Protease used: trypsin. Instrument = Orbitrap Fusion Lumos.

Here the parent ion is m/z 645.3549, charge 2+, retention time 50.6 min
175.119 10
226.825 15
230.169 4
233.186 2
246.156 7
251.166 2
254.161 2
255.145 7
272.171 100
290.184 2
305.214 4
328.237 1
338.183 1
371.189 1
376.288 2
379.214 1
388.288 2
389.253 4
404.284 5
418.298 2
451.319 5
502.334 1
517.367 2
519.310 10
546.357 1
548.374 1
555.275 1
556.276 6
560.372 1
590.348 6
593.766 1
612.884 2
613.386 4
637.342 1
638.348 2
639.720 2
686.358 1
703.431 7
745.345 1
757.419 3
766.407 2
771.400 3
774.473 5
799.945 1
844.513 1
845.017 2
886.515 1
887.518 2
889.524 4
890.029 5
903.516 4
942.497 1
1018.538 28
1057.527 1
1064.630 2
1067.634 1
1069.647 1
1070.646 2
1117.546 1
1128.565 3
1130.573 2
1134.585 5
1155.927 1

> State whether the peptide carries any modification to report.
Yep: a TMTpro tag on the N-terminus.

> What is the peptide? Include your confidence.
(tmtpro)-VDALAEDPR, 0.99

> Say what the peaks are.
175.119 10 y1
226.825 15 ?
230.169 4 ?
233.186 2 ?
246.156 7 ?
251.166 2 ?
254.161 2 y2-18
255.145 7 y2-17
272.171 100 y2
290.184 2 ?
305.214 4 whole tag
328.237 1 ?
338.183 1 ?
371.189 1 ?
376.288 2 a1
379.214 1 ?
388.288 2 ?
389.253 4 ?
404.284 5 b1
418.298 2 ?
451.319 5 ?
502.334 1 ?
517.367 2 ?
519.310 10 b2
546.357 1 ?
548.374 1 ?
555.275 1 ?
556.276 6 ?
560.372 1 ?
590.348 6 b3
593.766 1 ?
612.884 2 ?
613.386 4 ?
637.342 1 ?
638.348 2 ?
639.720 2 ?
686.358 1 ?
703.431 7 b4
745.345 1 ?
757.419 3 ?
766.407 2 ?
771.400 3 y7
774.473 5 b5
799.945 1 ?
844.513 1 ?
845.017 2 ?
886.515 1 ?
887.518 2 ?
889.524 4 ?
890.029 5 ?
903.516 4 b6
942.497 1 ?
1018.538 28 b7
1057.527 1 ?
1064.630 2 ?
1067.634 1 ?
1069.647 1 ?
1070.646 2 ?
1117.546 1 ?
1128.565 3 ?
1130.573 2 ?
1134.585 5 ?
1155.927 1 ?

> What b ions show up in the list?
b1, b2, b3, b4, b5, b6 and b7.

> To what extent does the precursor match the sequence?
Theoretical m/z = 645.3547, thus error = +0.4 ppm.

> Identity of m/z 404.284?
Identity of m/z 404.284: b1 - the first residue (V), charge 1+.

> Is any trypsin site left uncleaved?
There are none.